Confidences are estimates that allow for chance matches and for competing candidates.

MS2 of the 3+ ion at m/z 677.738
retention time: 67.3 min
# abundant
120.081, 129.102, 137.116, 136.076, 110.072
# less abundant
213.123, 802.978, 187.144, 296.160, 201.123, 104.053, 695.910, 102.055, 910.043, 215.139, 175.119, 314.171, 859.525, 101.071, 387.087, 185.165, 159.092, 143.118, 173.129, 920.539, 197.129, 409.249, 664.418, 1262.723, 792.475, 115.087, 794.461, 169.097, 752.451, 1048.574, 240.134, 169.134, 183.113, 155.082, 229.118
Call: [Acetyl]-AVTITLKTLQQQTFKIR
How sure: 0.99
Formula: C92H159N25O26
Share of listed intensity explained: 56%
Precursor neutral mass: 2030.192 Da
Residues whose order the peaks leave open: A1-V2, T8-Q10, T13-I16
Fragment matches:
175.119  y1
664.418  y5
792.475  y6
920.539  y7
1262.723  y10
695.910  y11^2
752.451  y12^2
802.978  y13^2
859.525  y14^2
910.043  y15^2
213.123  b2
314.171  b3
794.461  y13-17^2
296.160  b3-18
409.249  b4-18
173.129  internal VT-28
183.113  internal VT-18
187.144  internal TI-28
197.129  internal TI-18
201.123  internal VT
215.139  internal TI
101.071  immonium Q
120.081  immonium F

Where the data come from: The sample originates from Homo sapiens. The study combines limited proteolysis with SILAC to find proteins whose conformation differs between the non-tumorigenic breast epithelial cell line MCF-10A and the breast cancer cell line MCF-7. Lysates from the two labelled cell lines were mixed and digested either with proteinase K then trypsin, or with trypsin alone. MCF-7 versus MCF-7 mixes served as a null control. Recorded for this sample: strain: MCF-7; material: cell lysate; method: SILAC, Q Exactive; silac pair: MCF-7 vs MCF-7 control. Proteolytic enzyme: trypsin. Fragmentation technique: HCD.